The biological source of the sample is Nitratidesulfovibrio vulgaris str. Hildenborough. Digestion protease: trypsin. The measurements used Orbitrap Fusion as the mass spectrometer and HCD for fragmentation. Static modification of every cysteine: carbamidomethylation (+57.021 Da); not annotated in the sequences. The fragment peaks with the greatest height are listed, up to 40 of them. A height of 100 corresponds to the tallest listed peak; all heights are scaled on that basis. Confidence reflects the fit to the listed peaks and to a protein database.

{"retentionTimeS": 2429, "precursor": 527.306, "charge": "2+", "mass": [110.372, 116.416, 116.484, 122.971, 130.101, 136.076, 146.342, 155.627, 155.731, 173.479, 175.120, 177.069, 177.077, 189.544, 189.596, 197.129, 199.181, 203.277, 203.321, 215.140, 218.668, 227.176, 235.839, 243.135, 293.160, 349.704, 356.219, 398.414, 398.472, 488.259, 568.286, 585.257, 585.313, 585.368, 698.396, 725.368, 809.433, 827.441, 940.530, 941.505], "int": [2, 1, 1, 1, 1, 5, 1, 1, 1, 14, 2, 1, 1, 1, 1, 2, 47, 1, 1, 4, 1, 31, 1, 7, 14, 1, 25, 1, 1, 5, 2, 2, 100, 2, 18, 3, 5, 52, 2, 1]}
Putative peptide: LIELPAGQGR [99%]
Modifications: none; Chemical formula: C46H80N14O14; Calculated mass: 1052.5978 Da; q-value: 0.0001; Protein match: endopeptidase La (DVU_1893, Q72AU7); Position in protein: 104-113; Species: Nitratidesulfovibrio vulgaris; Measured neutral mass: 1052.597 Da; Stretches of unproven order: A6-G9
Marked peaks:
- y1, 175.120
- y5, 488.259
- y6, 585.313
- y6++, 293.160
- y7, 698.396
- y7++, 349.704
- y8, 827.441
- y9, 940.530
- b2, 227.176
- b3, 356.219
- y6-NH3, 568.286
- y8-H2O, 809.433
- a2, 199.181
- internal-IE-CO, 215.140
- internal-IE, 243.135